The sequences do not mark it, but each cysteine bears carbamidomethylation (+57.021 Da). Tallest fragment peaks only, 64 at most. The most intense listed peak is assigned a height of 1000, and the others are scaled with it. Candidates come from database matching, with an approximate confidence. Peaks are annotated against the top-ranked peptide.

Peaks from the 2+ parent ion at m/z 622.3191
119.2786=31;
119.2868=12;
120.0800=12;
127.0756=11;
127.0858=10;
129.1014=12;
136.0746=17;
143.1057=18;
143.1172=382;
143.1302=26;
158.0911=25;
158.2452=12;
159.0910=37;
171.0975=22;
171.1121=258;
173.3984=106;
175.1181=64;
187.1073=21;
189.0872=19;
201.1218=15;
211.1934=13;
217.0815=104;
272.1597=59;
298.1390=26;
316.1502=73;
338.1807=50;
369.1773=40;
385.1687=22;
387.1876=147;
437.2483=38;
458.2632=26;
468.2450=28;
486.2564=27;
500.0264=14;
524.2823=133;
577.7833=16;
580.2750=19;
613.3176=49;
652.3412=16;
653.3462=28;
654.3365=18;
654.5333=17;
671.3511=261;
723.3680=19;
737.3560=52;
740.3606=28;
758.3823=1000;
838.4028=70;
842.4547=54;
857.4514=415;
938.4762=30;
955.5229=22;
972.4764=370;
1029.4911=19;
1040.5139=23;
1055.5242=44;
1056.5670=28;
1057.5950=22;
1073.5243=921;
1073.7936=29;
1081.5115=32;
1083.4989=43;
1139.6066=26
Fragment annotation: 175.1181 [y1]; 338.1807 [y2]; 437.2483 [y3]; 524.2823 [y4]; 671.3511 [y5]; 758.3823 [y6]; 857.4514 [y7]; 972.4764 [y8]; 1073.5243 [y9]; 171.1121 [b2]; 272.1597 [b3]; 387.1876 [b4]; 486.2564 [b5]; 158.0911 [y1-NH3]; 653.3462 [y5-H2O]; 1055.5242 [y9-H2O]; 369.1773 [b4-H2O]; 468.2450 [b5-H2O]; 143.1172 [a2]; 458.2632 [a5]; 613.3176 [p-H2O 2+]; 187.1073 [int. VS]; 189.0872 [int. TD-CO]; 201.1218 [int. VT]; 217.0815 [int. TD]; 298.1390 [int. VTD-H2O]; 316.1502 [int. VTD]; 120.0800 [imm. F]; 136.0746 [imm. Y]
Possible identities:
1. AVTDVSFSVYR | confident, 99%
Chemical formula: C56H86N14O18; Calculated mass: 1242.6245 Da; Precursor mass error: -0.6 ppm; Intensity explained: 83%; Bond coverage: 9 of 10; From protein: Glutathione import ATP-binding protein GsiA (gsiA2, A0A0D8FYC1); Protein positions: 373-383; Taxon: Ferrimicrobium acidiphilum; Precursor neutral mass: 1242.624 Da

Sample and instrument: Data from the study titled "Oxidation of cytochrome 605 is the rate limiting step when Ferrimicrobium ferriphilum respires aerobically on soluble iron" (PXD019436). In terms of species, the sample is from Ferrimicrobium acidiphilum DSM 19497. Sample details: run type: fraction series; strain: DSM 19497; material: cells; fraction: basic reverse phase fraction 10. Protease: trypsin. Measured on Orbitrap Fusion (HCD).